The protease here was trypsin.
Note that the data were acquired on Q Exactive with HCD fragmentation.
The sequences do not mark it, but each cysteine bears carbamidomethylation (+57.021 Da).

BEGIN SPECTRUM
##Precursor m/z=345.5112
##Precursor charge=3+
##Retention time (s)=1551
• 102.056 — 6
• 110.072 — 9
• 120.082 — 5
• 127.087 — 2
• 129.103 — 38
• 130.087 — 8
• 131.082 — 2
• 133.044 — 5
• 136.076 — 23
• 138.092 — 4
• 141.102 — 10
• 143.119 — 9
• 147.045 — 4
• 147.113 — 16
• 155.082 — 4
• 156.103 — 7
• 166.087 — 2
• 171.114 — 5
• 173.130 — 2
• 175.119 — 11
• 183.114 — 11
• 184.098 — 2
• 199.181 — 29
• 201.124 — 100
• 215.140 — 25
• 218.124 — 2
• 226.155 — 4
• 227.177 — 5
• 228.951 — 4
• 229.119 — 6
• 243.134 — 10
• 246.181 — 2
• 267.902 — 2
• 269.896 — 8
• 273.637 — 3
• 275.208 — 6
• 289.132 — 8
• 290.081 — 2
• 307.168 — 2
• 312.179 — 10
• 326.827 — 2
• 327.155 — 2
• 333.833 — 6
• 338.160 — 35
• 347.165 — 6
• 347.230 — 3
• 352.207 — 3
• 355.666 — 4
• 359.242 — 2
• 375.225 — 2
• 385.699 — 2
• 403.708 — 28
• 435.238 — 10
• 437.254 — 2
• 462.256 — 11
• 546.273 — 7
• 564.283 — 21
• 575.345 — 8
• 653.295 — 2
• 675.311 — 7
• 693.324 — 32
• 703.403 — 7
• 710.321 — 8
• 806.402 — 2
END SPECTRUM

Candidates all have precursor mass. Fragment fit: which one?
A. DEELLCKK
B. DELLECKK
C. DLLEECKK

(C)
Matched b and y ions stand at 4 for A, 5 for B and 10 for C.

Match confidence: 99%
Identified fragments: a2 201.12; y1-H2O 129.10; y5-H2O++ 338.16; y5 693.32; internal-LL-CO 199.18; y6++ 403.71; internal-LE-CO 215.14; y4 564.28; y1 147.11; y3 435.24; internal-LE 243.13; y1-NH3 130.09; internal-CK 289.13; y5-H2O 675.31; y4-H2O 546.27; immonium E 102.06; b2 229.12; y5++ 347.17; y2 275.21; immonium C(cam) 133.04; internal-LL 227.18; y4-H2O++ 273.64; internal-EC 290.08; y7+++ 307.17; y3++ 218.12; y6 806.40